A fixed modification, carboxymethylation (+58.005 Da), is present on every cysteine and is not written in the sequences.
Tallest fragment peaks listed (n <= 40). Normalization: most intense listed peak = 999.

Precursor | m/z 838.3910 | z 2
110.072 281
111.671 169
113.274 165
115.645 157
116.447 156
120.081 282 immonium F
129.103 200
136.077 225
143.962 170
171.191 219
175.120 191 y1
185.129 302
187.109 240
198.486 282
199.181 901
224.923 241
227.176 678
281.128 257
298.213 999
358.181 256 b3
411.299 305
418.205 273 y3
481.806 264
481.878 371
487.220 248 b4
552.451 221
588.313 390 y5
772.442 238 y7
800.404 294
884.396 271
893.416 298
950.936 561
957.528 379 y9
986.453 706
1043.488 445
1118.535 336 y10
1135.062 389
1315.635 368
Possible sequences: {"(-17.03)-QFVEACGQALAVNER": "high, 99%"}
Molecular formula: C71H110N20O25S
Monoisotopic mass: 1674.7672 Da
Precursor mass error: +0.2 ppm
Bond coverage: 8 of 14
Source protein: Dedicator of cytokinesis protein 9 (DOCK9, Q9BZ29)
Taxon: Homo sapiens
Precursor neutral mass: 1674.767 Da
Residues whose order the peaks leave open: Q1-V3, G7-Q8, A9-L10, A11-V12, N13-E14

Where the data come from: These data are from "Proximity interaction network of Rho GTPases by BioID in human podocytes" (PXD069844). The sample is from Homo sapiens. Recorded for this sample: material: immortalized podocytes, streptavidin pulldown; treatment: BioID bait Cdc42; genotype: wild type. Proteins were proteolysed with trypsin. MS/MS acquired on Orbitrap Fusion.